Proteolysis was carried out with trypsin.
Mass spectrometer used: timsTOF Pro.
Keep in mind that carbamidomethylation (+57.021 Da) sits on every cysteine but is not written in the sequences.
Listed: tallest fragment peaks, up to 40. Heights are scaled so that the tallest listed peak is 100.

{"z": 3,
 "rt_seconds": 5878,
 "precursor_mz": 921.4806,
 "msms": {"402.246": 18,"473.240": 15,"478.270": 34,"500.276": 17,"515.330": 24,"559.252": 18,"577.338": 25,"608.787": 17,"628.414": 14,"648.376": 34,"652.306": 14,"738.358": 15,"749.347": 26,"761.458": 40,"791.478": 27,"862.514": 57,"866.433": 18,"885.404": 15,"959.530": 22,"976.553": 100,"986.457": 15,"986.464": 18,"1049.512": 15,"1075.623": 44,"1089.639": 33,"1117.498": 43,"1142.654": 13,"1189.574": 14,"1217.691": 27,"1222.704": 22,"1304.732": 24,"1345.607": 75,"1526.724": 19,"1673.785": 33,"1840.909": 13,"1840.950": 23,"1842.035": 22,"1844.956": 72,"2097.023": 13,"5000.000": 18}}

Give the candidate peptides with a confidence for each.
FEALATHDTMVELSGALNTLAVSLMK
Posterior probability: 99%

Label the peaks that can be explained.
478.270: y4
577.338: y5 +V
648.376: y6 +A
761.458: y7 +L
862.514: y8 +T
976.553: y9 +N
1089.639: y10 +L
1217.691: y12 +GA
1304.732: y13 +S
885.404: b8
986.457: b9 +T
1117.498: b10 +M
559.252: b10^2
608.787: b11^2 +V
1345.607: b12 +E
1673.785: b16
959.530: y9-17
1142.654: y11-18
2097.023: b20-18
1049.512: b20-17^2
473.240: int. MVEL

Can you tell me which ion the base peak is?
It is y9 at m/z 976.553: the last 9 residues (NTLAVSLMK), charge 1+.

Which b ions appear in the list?
b8, b9, b10, b11, b12 and b16.